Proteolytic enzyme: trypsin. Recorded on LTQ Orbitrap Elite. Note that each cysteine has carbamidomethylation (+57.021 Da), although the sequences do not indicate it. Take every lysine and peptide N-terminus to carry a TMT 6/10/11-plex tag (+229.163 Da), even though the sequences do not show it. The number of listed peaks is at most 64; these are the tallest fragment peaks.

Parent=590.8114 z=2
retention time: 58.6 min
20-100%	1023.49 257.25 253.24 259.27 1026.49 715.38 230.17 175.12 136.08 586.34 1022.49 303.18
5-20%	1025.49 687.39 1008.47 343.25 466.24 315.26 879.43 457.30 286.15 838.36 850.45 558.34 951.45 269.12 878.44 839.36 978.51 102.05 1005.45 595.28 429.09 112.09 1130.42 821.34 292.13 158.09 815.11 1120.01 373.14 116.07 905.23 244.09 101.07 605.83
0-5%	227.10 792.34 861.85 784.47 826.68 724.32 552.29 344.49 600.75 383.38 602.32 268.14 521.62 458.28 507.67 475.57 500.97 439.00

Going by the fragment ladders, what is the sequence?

Converting the precursor at m/z 590.8114 (2+) to neutral mass gives 1179.608 Da.

y series, reading in from the C-terminus, initial value water plus a proton (19.018):
y1 175.12: +156.10 = R
y2 303.18: +128.06 = Q
y3 466.24: +163.06 = Y
y4 595.28: +129.04 = E
y5 724.32: +129.04 = E
y6 838.36: +114.04 = N
What remains between the final y ion and the whole peptide (MH+)? 342.26 = L/I with the terminal +229.16

b series from the N-terminal end, starting value H+ (1.007):
b1 343.25: +342.24 = L/I with the terminal +229.16
b2 457.30: +114.05 = N
b3 586.34: +129.04 = E
b4 715.38: +129.04 = E
b5 878.44: +163.06 = Y
From the end of the b ladder to the whole peptide (MH+, less water): 284.16 = possibly Q + R (order not shown)

This spectrum was matched to LNEEYQR, which has a computed mass of 1179.609 Da. The mass differences alone cannot distinguish L from I.

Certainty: confident
Assignments: 175.12 -> y1, 303.18 -> y2, 466.24 -> y3, 595.28 -> y4, 724.32 -> y5, 838.36 -> y6, 343.25 -> b1, 457.30 -> b2, 586.34 -> b3, 715.38 -> b4, 878.44 -> b5, 158.09 -> y1-17, 286.15 -> y2-17, 821.34 -> y6-17, 315.26 -> a1, 558.34 -> a3, 687.39 -> a4, 850.45 -> a5, 373.14 -> int. NEE, 101.07 -> imm. Q, 102.05 -> imm. E, 112.09 -> imm. R-17, 136.08 -> imm. Y, 230.17 -> intact tag